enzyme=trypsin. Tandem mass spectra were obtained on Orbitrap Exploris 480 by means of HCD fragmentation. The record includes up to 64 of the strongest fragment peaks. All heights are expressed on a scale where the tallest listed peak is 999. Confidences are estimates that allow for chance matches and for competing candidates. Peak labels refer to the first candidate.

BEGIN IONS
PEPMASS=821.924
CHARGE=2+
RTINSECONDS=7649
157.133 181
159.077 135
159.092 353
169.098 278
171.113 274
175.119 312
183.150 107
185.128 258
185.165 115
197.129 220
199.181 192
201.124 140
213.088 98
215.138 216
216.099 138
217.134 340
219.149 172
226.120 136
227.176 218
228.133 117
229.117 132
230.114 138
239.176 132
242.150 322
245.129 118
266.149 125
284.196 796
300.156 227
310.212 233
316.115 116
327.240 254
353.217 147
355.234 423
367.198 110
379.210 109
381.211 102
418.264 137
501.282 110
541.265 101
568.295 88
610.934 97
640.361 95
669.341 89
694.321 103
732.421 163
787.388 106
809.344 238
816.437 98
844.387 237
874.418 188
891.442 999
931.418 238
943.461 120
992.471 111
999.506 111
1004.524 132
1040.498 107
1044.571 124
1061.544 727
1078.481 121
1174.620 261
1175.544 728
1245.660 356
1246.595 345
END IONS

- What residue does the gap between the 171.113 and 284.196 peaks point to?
  The two peaks differ by 113.083; this matches leucine or isoleucine (L/I), residue mass 113.084.

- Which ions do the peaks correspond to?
  367.198 y3 +YGK, 844.387 y8, 931.418 y9 +S, 1078.481 y10 +F, 1175.544 y11 +P, 1246.595 y12 +A, 171.113 b2 +IG, 284.196 b3 +L, 355.234 int. GLIA

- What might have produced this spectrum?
  IGLIAPFSGSFADYGK
How sure: confident
Likely interfering peptide: ELGVALGLPPEMVYR, 2+, precursor 822.44. Ions: 175.119 y1, 300.156 b3, 568.295 y4, 891.442 y7, 1004.524 y8, 1061.544 y9